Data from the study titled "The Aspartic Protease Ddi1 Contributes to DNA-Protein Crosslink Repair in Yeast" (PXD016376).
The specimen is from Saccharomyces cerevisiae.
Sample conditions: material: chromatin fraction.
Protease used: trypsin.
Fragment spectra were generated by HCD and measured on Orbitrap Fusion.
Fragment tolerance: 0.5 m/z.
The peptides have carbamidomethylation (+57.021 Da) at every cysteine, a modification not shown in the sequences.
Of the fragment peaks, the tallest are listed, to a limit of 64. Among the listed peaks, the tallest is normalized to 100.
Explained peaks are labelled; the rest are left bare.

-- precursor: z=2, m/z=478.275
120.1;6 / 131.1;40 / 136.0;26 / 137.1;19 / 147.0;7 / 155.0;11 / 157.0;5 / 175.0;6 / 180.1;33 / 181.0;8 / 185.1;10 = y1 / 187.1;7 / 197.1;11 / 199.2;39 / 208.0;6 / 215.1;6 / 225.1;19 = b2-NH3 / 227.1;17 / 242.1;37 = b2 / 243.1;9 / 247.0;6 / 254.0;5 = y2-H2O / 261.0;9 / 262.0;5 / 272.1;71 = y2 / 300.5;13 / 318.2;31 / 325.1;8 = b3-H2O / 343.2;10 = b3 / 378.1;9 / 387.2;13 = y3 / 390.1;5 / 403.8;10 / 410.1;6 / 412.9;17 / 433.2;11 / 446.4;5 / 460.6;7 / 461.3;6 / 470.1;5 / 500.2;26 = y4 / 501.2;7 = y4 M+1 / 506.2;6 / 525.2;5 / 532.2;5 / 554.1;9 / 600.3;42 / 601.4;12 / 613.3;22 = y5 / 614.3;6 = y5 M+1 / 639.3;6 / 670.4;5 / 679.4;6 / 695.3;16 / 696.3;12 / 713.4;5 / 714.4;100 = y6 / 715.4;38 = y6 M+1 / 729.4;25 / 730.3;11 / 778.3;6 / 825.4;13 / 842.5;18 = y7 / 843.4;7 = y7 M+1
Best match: LQTIIDSR(+10) (0.99)
PTMs: a heavy SILAC label on R8
Chemical formula: C34[13C]6H72N8[15N]4O14
Bonds covered: 7 of 7
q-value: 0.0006
Order not shown by the fragments: none